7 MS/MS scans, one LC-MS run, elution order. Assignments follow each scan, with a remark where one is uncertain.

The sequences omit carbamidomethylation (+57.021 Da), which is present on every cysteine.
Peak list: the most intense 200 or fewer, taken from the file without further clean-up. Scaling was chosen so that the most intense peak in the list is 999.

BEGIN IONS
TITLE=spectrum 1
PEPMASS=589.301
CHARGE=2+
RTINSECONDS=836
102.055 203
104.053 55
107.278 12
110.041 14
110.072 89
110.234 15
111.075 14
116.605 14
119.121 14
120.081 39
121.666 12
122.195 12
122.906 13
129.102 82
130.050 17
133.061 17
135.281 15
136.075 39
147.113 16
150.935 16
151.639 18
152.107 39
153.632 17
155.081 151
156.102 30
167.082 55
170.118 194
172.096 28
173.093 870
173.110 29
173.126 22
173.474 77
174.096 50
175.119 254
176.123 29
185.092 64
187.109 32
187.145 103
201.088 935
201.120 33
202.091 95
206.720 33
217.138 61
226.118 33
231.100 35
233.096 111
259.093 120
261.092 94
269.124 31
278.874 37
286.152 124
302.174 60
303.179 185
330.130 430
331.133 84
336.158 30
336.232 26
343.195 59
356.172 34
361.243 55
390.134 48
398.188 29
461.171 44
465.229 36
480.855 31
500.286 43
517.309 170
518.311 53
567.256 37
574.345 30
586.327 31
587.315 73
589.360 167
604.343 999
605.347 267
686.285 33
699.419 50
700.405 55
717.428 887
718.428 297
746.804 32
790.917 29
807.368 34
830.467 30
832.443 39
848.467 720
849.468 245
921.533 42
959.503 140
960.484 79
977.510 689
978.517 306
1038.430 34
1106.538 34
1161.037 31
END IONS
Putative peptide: AEEMLSK[+86.0368]QR
Probability correct: 90%
Peak identities: [(175.12, "y_1"), (303.18, "y_2"), (517.31, "y_3"), (604.34, "y_4"), (717.43, "y_5"), (848.47, "y_6"), (977.51, "y_7"), (201.09, "b_2"), (330.13, "b_3"), (461.17, "b_4"), (286.15, "y_2-NH3"), (500.29, "y_3-NH3"), (586.33, "y_4-H2O"), (587.32, "y_4-NH3"), (699.42, "y_5-H2O"), (700.41, "y_5-NH3"), (959.50, "y_7-H2O"), (960.48, "y_7-NH3"), (173.09, "a_2"), (231.10, "internal-EE-CO"), (233.10, "internal-EM-CO"), (259.09, "internal-EE"), (261.09, "internal-EM"), (302.17, "internal-SK[+86.0368]"), (390.13, "internal-EEM"), (102.06, "imm(E)"), (104.05, "imm(M)"), (176.12, "y_1 M+1"), (202.09, "b_2 M+1"), (331.13, "b_3 M+1"), (518.31, "y_3 M+1"), (605.35, "y_4 M+1"), (718.43, "y_5 M+1"), (849.47, "y_6 M+1"), (978.52, "y_7 M+1")]

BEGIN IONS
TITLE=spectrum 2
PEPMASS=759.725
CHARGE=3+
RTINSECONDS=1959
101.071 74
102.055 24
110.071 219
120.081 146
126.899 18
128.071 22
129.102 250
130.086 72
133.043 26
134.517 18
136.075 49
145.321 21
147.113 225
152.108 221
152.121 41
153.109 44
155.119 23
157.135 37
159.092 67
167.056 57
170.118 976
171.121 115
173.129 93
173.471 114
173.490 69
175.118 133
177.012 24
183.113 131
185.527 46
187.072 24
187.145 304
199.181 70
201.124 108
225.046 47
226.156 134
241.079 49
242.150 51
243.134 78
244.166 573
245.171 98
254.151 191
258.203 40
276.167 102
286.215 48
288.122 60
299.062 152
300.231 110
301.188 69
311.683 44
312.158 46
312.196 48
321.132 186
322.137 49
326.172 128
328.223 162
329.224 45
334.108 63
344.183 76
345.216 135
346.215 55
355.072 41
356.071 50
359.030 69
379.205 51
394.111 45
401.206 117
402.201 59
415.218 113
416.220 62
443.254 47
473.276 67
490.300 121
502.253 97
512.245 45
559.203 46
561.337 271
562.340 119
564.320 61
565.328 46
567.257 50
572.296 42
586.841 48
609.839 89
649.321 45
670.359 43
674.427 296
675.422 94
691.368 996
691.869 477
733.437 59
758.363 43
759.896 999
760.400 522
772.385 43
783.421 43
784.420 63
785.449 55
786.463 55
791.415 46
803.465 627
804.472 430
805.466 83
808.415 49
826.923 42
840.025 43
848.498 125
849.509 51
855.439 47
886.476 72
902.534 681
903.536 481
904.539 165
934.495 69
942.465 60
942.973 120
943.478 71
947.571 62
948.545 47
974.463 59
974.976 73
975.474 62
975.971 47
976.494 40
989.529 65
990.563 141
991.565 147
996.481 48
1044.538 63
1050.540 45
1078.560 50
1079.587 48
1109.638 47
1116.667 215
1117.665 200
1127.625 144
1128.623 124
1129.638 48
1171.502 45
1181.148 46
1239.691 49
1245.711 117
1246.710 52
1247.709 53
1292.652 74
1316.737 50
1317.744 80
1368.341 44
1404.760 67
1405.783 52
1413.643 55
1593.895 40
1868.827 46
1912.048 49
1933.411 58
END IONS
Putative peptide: LK[+86.0368]GEMM[+15.9949]DLQHGSLFLQTPK as its M+2 isotope
Probability correct: 20%
Other possibilities: LK[+86.0368]GEM[+15.9949]MDLQHGSLFLQTPK as its M+2 isotope 20%
Peak identities (first sequence): [(147.11, "y_1"), (244.17, "y_2"), (345.22, "y_3"), (473.28, "y_4"), (733.44, "y_6"), (990.56, "y_9"), (1127.63, "y_10"), (564.32, "y_10++"), (974.46, "y_17++"), (328.22, "b_2"), (129.10, "y_1-H2O"), (130.09, "y_1-NH3"), (226.16, "y_2-H2O"), (300.23, "a_2"), (101.07, "imm(Q)"), (102.06, "imm(E)"), (110.07, "imm(H)"), (120.08, "imm(F)"), (245.17, "y_2 M+1"), (329.22, "b_2 M+1"), (991.57, "y_9 M+1"), (1128.62, "y_10 M+1")]

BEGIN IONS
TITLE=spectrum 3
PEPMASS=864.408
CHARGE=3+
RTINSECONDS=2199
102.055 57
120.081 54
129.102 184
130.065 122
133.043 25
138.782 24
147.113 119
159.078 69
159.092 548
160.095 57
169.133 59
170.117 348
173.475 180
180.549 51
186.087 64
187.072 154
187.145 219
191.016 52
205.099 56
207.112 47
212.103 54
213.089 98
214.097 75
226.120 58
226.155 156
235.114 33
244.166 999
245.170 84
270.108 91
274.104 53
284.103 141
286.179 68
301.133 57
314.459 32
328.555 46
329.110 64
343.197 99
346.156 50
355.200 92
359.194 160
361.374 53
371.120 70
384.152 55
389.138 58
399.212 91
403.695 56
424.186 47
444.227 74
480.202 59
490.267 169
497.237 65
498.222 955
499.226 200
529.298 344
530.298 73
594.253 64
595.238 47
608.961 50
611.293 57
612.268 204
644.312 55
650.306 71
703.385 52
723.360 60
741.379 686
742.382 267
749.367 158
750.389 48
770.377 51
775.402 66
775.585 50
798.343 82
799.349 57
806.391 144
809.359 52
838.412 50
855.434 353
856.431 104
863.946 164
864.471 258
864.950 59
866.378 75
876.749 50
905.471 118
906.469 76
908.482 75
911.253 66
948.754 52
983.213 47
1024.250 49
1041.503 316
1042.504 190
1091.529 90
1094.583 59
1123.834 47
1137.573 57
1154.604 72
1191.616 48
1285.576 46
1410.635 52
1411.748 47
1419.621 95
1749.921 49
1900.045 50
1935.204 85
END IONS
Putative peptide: FGAK[+86.0368]CVGVGESDGSIWNPDGIDPK
Probability correct: 85%
Peak identities: [(147.11, "y_1"), (244.17, "y_2"), (359.19, "y_3"), (529.30, "y_5"), (741.38, "y_7"), (855.43, "y_8"), (1041.50, "y_9"), (1154.60, "y_10"), (205.10, "b_2"), (490.27, "b_4"), (650.31, "b_5"), (749.37, "b_6"), (806.39, "b_7"), (403.70, "b_7++"), (905.47, "b_8"), (1091.53, "b_10"), (129.10, "y_1-H2O"), (226.16, "y_2-H2O"), (723.36, "y_7-H2O"), (838.41, "y_8-NH3"), (1137.57, "y_10-NH3"), (444.23, "b_8-H2O++"), (1419.62, "b_14-H2O"), (159.08, "internal-GE-CO"), (187.07, "internal-GE"), (212.10, "internal-NP"), (213.09, "internal-PD"), (270.11, "internal-PDG"), (274.10, "internal-GES"), (286.18, "internal-AK[+86.0368]"), (343.20, "internal-GAK[+86.0368]"), (384.15, "internal-NPDG"), (498.22, "internal-PDGID"), (102.06, "imm(E)"), (120.08, "imm(F)"), (133.04, "imm(C(cam))"), (159.09, "imm(W)"), (160.10, "imm(W) M+1"), (245.17, "y_2 M+1"), (499.23, "internal-PDGID M+1"), (530.30, "y_5 M+1"), (742.38, "y_7 M+1"), (856.43, "y_8 M+1"), (906.47, "b_8 M+1"), (1042.50, "y_9 M+1")]

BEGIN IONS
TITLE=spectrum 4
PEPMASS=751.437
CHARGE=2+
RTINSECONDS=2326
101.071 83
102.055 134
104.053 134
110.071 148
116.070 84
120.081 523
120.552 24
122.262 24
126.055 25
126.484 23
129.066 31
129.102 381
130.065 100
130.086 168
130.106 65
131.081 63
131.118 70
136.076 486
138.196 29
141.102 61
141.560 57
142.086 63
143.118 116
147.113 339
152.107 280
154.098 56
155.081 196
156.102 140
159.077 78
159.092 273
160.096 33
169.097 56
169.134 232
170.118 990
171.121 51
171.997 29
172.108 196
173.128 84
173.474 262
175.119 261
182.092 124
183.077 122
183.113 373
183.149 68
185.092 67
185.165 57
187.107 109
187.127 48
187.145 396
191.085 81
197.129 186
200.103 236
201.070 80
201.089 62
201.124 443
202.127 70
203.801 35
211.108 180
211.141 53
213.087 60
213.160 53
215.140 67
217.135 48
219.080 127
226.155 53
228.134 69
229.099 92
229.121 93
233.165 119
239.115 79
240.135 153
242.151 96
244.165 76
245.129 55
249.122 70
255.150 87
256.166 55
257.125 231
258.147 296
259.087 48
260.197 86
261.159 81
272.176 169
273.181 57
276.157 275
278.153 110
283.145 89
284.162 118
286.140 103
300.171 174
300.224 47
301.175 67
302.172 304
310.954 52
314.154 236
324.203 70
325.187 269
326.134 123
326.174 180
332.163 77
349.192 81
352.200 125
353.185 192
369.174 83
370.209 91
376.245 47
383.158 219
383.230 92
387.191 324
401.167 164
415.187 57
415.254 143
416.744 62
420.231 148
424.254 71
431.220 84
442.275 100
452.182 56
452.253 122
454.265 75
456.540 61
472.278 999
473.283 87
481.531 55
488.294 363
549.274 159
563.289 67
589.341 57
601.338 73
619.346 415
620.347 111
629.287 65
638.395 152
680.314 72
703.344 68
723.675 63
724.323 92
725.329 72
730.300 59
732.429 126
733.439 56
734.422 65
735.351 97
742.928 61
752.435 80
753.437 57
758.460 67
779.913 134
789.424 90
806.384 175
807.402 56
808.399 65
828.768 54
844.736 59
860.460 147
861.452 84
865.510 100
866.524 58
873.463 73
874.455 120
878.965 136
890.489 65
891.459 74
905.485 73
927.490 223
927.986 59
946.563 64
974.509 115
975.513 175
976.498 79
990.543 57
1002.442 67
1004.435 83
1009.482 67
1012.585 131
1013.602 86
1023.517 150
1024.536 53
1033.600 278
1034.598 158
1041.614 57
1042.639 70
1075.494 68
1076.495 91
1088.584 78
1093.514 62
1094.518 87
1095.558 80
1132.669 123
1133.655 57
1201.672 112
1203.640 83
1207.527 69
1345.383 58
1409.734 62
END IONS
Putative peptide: QAGLVSK[+86.0368]IFPVEK
Probability correct: 90%
Peak identities: [(147.11, "y_1"), (276.16, "y_2"), (472.28, "y_4"), (619.35, "y_5"), (732.43, "y_6"), (946.56, "y_7"), (1033.60, "y_8"), (1132.67, "y_9"), (200.10, "b_2"), (257.13, "b_3"), (370.21, "b_4"), (129.10, "y_1-H2O"), (130.09, "y_1-NH3"), (258.15, "y_2-H2O"), (454.27, "y_4-H2O"), (601.34, "y_5-H2O"), (182.09, "b_2-H2O"), (183.08, "b_2-NH3"), (239.12, "b_3-H2O"), (352.20, "b_4-H2O"), (353.19, "b_4-NH3"), (452.25, "b_5-NH3"), (865.51, "b_8-H2O"), (1012.59, "b_9-H2O"), (101.07, "a_1"), (172.11, "a_2"), (742.93, "precursor-NH3++"), (242.15, "internal-AGL"), (326.17, "internal-PVE"), (415.25, "internal-SK[+86.0368]I"), (102.06, "imm(E)"), (120.08, "imm(F)"), (130.11, "y_1-H2O M+1"), (473.28, "y_4 M+1"), (620.35, "y_5 M+1"), (733.44, "y_6 M+1"), (1034.60, "y_8 M+1")]

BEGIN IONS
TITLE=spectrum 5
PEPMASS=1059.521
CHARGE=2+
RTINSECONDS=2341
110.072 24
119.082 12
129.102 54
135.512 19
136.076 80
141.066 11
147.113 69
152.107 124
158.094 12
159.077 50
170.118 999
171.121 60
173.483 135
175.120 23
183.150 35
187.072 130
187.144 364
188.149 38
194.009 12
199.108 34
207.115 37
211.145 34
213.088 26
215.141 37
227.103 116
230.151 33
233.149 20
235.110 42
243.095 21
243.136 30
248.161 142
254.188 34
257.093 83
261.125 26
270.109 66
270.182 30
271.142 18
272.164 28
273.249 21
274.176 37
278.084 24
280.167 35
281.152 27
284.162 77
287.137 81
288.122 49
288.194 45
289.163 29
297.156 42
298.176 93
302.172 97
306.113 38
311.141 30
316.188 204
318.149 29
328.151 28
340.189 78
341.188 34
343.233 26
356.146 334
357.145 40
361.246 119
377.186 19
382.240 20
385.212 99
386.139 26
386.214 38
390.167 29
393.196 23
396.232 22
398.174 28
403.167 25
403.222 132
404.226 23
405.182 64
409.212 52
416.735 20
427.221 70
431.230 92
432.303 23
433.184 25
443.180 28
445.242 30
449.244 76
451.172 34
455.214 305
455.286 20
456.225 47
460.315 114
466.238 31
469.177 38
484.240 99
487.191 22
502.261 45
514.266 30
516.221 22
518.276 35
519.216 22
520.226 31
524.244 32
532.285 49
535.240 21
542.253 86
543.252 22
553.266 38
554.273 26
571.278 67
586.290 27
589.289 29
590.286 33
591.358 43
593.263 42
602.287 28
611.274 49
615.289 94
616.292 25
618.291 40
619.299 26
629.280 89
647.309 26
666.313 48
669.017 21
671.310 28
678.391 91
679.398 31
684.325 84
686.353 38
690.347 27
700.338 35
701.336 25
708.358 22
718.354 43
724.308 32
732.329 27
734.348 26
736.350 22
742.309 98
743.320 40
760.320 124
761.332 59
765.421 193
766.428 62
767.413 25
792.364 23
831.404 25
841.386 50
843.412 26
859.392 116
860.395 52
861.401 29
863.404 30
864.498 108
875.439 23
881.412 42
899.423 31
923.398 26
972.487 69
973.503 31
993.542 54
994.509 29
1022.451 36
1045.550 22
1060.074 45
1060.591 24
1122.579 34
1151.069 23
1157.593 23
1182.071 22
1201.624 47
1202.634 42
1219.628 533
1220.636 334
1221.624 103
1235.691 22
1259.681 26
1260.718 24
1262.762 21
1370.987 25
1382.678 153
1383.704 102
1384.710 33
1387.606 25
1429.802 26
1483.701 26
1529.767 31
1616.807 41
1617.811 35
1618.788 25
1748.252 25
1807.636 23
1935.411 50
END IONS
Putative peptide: GETK[+86.0368]SFYPEEVSSMVLTK
Probability correct: 90%
Peak identities: [(147.11, "y_1"), (248.16, "y_2"), (361.25, "y_3"), (460.32, "y_4"), (591.36, "y_5"), (678.39, "y_6"), (765.42, "y_7"), (864.50, "y_8"), (993.54, "y_9"), (1122.58, "y_10"), (1219.63, "y_11"), (1382.68, "y_12"), (1529.77, "y_13"), (1616.81, "y_14"), (187.07, "b_2"), (288.12, "b_3"), (502.26, "b_4"), (589.29, "b_5"), (736.35, "b_6"), (899.42, "b_7"), (129.10, "y_1-H2O"), (230.15, "y_2-H2O"), (343.23, "y_3-H2O"), (1201.62, "y_11-H2O"), (270.11, "b_3-H2O"), (484.24, "b_4-H2O"), (571.28, "b_5-H2O"), (718.35, "b_6-H2O"), (881.41, "b_7-H2O"), (159.08, "a_2"), (708.36, "a_6"), (306.11, "internal-SSM"), (318.15, "internal-SMV"), (356.15, "internal-PEE"), (385.21, "internal-TK[+86.0368]S-H2O"), (390.17, "internal-YPE"), (398.17, "internal-SFY"), (403.22, "internal-TK[+86.0368]S"), (405.18, "internal-VSSM"), (431.23, "internal-K[+86.0368]SF-H2O"), (449.24, "internal-K[+86.0368]SF"), (455.21, "internal-PEEV"), (519.22, "internal-YPEE"), (542.25, "internal-PEEVS"), (629.28, "internal-PEEVSS"), (136.08, "imm(Y)"), (386.21, "internal-TK[+86.0368]S-H2O M+1"), (404.23, "internal-TK[+86.0368]S M+1"), (543.25, "internal-PEEVS M+1"), (679.40, "y_6 M+1"), (766.43, "y_7 M+1"), (1202.63, "y_11-H2O M+1"), (1220.64, "y_11 M+1"), (1617.81, "y_14 M+1")]

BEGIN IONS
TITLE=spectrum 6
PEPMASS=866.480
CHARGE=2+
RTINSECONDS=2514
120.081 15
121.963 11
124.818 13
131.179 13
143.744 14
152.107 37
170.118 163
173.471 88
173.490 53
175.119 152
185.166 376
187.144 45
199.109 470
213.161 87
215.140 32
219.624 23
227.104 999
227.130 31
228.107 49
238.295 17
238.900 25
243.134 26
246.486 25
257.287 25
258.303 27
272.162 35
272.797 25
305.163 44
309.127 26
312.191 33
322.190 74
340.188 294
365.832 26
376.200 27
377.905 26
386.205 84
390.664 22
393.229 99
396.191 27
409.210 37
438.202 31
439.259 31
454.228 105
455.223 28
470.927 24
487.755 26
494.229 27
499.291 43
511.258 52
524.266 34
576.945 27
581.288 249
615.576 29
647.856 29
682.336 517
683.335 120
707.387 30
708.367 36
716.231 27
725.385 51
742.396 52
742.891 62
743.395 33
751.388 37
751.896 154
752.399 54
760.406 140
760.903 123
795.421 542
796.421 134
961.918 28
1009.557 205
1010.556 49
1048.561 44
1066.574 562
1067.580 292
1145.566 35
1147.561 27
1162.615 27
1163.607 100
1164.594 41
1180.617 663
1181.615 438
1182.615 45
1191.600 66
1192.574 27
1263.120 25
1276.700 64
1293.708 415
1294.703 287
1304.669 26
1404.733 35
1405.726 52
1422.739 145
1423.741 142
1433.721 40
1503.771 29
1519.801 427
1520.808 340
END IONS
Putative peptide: VIPELNGK[+86.0368]LTGMAFR
Probability correct: 90%
Peak identities: [(175.12, "y_1"), (322.19, "y_2"), (393.23, "y_3"), (524.27, "y_4"), (581.29, "y_5"), (682.34, "y_6"), (795.42, "y_7"), (1009.56, "y_8"), (1066.57, "y_9"), (1180.62, "y_10"), (1293.71, "y_11"), (1422.74, "y_12"), (1519.80, "y_13"), (760.41, "y_13++"), (213.16, "b_2"), (439.26, "b_4"), (305.16, "y_2-NH3"), (376.20, "y_3-NH3"), (1048.56, "y_9-H2O"), (1162.62, "y_10-H2O"), (1404.73, "y_12-H2O"), (1405.73, "y_12-NH3"), (751.90, "y_13-NH3++"), (185.17, "a_2"), (187.14, "internal-LT-CO"), (199.11, "internal-PE-CO"), (215.14, "internal-LT"), (227.10, "internal-PE"), (243.13, "internal-EL"), (272.16, "internal-GK[+86.0368]"), (340.19, "internal-IPE"), (386.21, "internal-NGK[+86.0368]"), (454.23, "internal-PELN"), (499.29, "internal-LNGK[+86.0368]"), (725.39, "internal-PELNGK[+86.0368]"), (120.08, "imm(F)"), (228.11, "internal-PE M+1"), (683.34, "y_6 M+1"), (752.40, "y_13-NH3++ M+1"), (760.90, "y_13++ M+1"), (796.42, "y_7 M+1"), (1010.56, "y_8 M+1"), (1067.58, "y_9 M+1"), (1181.62, "y_10 M+1"), (1182.62, "y_10 M+2"), (1294.70, "y_11 M+1"), (1423.74, "y_12 M+1"), (1520.81, "y_13 M+1")]

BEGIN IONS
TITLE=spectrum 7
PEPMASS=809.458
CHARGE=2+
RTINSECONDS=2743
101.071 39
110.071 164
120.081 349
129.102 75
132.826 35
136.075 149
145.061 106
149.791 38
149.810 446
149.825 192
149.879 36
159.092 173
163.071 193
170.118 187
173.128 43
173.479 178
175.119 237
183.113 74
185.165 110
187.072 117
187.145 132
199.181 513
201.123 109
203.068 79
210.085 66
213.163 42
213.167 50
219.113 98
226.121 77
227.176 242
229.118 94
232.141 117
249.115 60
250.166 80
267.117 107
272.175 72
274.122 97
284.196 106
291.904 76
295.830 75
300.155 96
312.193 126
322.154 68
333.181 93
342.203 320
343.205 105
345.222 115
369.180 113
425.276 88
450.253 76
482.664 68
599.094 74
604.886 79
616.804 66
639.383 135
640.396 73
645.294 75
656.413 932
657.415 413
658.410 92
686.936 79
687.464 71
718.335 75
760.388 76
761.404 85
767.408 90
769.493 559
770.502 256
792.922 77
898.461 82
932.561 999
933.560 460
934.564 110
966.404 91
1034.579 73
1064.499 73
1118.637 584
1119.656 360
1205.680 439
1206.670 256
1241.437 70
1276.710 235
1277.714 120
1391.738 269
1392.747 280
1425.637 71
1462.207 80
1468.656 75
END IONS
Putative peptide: LLDASWYLPK[+86.0368]LGR
Probability correct: 90%
Peak identities: [(175.12, "y_1"), (232.14, "y_2"), (345.22, "y_3"), (656.41, "y_5"), (769.49, "y_6"), (932.56, "y_7"), (1118.64, "y_8"), (1205.68, "y_9"), (1276.71, "y_10"), (1391.74, "y_11"), (227.18, "b_2"), (342.20, "b_3"), (639.38, "y_5-NH3"), (199.18, "a_2"), (187.07, "internal-DA"), (201.12, "internal-LD-CO"), (229.12, "internal-LD"), (274.12, "internal-SW"), (284.20, "internal-PK[+86.0368]-CO"), (300.16, "internal-LDA"), (312.19, "internal-PK[+86.0368]"), (425.28, "internal-LPK[+86.0368]"), (136.08, "imm(Y)"), (159.09, "imm(W)"), (343.21, "b_3 M+1"), (657.42, "y_5 M+1"), (770.50, "y_6 M+1"), (933.56, "y_7 M+1"), (934.56, "y_7 M+2"), (1277.71, "y_10 M+1"), (1392.75, "y_11 M+1")]

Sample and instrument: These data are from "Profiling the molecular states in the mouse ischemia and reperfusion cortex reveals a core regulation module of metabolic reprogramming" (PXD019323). Taxonomy: Mus musculus. Proteins were proteolysed with trypsin. Instrument and fragmentation method: Q Exactive Plus, HCD.